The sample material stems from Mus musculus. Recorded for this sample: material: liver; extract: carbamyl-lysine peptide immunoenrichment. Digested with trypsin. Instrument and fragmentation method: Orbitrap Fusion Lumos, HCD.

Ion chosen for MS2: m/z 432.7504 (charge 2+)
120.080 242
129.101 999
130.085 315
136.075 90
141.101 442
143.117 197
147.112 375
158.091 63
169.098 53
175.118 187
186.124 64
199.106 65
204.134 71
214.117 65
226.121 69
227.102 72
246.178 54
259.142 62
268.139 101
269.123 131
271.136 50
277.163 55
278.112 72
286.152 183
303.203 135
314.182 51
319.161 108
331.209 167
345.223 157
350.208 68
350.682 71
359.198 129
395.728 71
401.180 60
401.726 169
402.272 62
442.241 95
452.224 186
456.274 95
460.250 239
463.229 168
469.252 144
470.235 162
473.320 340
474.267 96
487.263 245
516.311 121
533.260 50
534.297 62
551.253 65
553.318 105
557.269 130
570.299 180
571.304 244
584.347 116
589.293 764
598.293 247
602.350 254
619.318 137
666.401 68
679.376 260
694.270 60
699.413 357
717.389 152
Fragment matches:
y1	147.112
y2	246.178
y3	303.203
y4	402.272
y5	516.311
y6	679.376
b3	463.229
b5	619.318
y1-H2O	129.101
y1-NH3	130.085
imm(Y)	136.075
Best candidate: K(+57.02)YNVGVK
Estimated confidence: 80%
Could also be: (+57.02)-KYNVGVK - 10%
The site of the modification is ambiguous.
Protein match: Isocitrate dehydrogenase [NADP] cytoplasmic (Idh1, O88844)
Organism: Mus musculus
Measured neutral mass: 863.486 Da